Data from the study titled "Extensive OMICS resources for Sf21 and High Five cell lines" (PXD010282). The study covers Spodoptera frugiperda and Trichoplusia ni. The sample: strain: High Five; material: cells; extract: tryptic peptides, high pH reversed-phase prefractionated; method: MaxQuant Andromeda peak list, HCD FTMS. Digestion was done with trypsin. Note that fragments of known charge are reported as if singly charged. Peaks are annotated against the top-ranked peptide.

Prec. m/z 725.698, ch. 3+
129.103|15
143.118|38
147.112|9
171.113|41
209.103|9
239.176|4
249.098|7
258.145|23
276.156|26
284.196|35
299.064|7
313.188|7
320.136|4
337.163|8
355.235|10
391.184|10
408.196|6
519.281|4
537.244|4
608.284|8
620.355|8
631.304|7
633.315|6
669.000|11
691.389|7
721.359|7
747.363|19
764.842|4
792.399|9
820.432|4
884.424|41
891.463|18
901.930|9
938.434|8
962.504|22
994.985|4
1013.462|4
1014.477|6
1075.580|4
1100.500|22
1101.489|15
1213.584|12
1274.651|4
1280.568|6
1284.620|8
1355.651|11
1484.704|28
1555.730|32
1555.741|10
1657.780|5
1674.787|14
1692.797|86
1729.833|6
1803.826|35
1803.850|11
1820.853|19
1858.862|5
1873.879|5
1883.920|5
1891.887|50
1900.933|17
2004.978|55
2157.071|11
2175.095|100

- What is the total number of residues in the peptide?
  20 residues in total.

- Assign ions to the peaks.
  147.112  y1 +K
276.156  y2 +E
391.184  y3 +D
519.281  y4 +K
633.315  y5 +N
747.363  y6 +N
884.424  y7 +H
1013.462  y8 +E
1100.500  y9 +S
1213.584  y10 +L
1284.620  y11 +A
1355.651  y12 +A
1484.704  y13 +E
1555.730  y14 +A
1692.797  y15 +H
1820.853  y16 +Q
1891.887  y17 +A
631.304  y17+++
2004.978  y18 +L
669.000  y18+++
171.113  b2 +AV
284.196  b3 +L
355.235  b4 +A
620.355  b6 +QH
691.389  b7 +A
820.432  b8 +E
891.463  b9 +A
962.504  b10 +A
1075.580  b11 +L
129.103  y1-H2O
258.145  y2-H2O
1674.787  y15-H2O
1803.826  y16-NH3
901.930  y16-H2O++
1873.879  y17-H2O
1274.651  b13-NH3
143.118  a2
209.103  internal-HA
313.188  internal-LAQ
337.163  internal-AQH
408.196  internal-AQHA

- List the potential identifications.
  1. AVLAQHAEAALSEHNNKDEK [0.99]